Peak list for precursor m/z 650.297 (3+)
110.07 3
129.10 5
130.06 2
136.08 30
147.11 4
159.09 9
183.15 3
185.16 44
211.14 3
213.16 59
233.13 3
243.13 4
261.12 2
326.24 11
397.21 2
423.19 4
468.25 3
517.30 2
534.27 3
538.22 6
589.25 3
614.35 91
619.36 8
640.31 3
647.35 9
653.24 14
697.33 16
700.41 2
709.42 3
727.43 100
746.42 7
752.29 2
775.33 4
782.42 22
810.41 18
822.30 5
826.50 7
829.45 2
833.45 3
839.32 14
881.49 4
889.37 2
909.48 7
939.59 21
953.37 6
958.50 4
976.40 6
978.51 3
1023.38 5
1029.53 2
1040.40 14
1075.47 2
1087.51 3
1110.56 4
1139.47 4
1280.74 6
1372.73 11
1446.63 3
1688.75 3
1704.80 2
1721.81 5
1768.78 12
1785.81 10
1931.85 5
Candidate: YPIEHGIVSNWDDM(ox)EK
Posterior probability: 99%
Close rivals: none found
Calculated monoisotopic mass: 1947.8673 Da
Cleavages seen: 13 of 15
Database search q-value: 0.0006
Measured neutral mass: 1947.869 Da
Assignments: {"y1 +K": 147.11, "y3 +M(ox)E": 423.19, "y4 +D": 538.22, "y5 +D": 653.24, "y6 +W": 839.32, "y7 +N": 953.37, "y8 +S": 1040.40, "y9 +V": 1139.47, "y12 +HGI": 1446.63, "y14 +IE": 1688.75, "y15 +P": 1785.81, "b2 +YP": 261.12, "b5 +IEH": 640.31, "b6 +G": 697.33, "b7 +I": 810.41, "b8 +V": 909.48, "b10 +SN": 1110.56, "y1-H2O": 129.10, "y5-CH4SO": 589.25, "y6-CH4SO": 775.33, "y6-NH3": 822.30, "y7-CH4SO": 889.37, "y8-CH4SO": 976.40, "y8-NH3": 1023.38, "y9-CH4SO": 1075.47, "y15-CH4SO": 1721.81, "y15-NH3": 1768.78, "b9-H2O": 978.51, "a2": 233.13, "a7": 782.42, "a8": 881.49, "int. PIEHG": 534.27, "int. PIEHGI": 647.35, "imm(H)": 110.07, "imm(Y)": 136.08, "imm(W)": 159.09}

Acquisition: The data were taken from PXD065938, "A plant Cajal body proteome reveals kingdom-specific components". This sample is of Nicotiana benthamiana origin. Sample details: material: leaf nuclear fractions and isolated Cajal bodies; extract: fluorescence-activated sorted nuclei and particles, crosslink reversed; method: label-free, Orbitrap Exploris 480, top20 HCD; pooled peak list. Digestion: trypsin. Fragments with a clear isotope pattern were recalculated as singly charged ions.